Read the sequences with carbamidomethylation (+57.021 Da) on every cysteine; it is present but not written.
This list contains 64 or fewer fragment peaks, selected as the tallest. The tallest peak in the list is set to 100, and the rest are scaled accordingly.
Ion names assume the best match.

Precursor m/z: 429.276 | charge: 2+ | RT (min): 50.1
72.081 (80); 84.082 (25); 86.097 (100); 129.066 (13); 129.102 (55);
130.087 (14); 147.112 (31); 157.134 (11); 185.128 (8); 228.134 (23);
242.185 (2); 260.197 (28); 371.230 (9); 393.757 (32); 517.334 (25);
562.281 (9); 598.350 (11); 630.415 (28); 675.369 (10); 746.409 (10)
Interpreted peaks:
mz,ion
72.081,imm. V
84.082,imm. K-NH3
86.097,imm. L/I
129.066,b2
129.102,y1-H2O
130.087,y1-NH3
147.112,y1
228.134,b3
242.185,y2-H2O
260.197,y2
371.230,y3-H2O
393.757,y7²⁺
517.334,y4
598.350,b6
630.415,y5
Peptide candidates:
* AGVIKELK (prob. 0.99)
Modified residues: none
Chemical formula: C39H72N10O11
Share of listed intensity explained: 91%
Cleavages seen: 6 of 7
Protein match: Acetyltransferase component of pyruvate dehydrogenase complex (aceF, Q88QZ6)
Species: Pseudomonas putida
Measured neutral mass: 856.537 Da
Residues whose order the peaks leave open: K5-E6

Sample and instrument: Organism of origin: Pseudomonas putida KT2440. Recorded for this sample: strain: PaW85 (KT2440 isogenic); material: whole cells; genotype: wild type; medium: M9 glucose + casamino acids; time: mid-log phase. The protein sample was treated with trypsin for digestion. The experiment used LTQ Orbitrap XL as its mass spectrometer.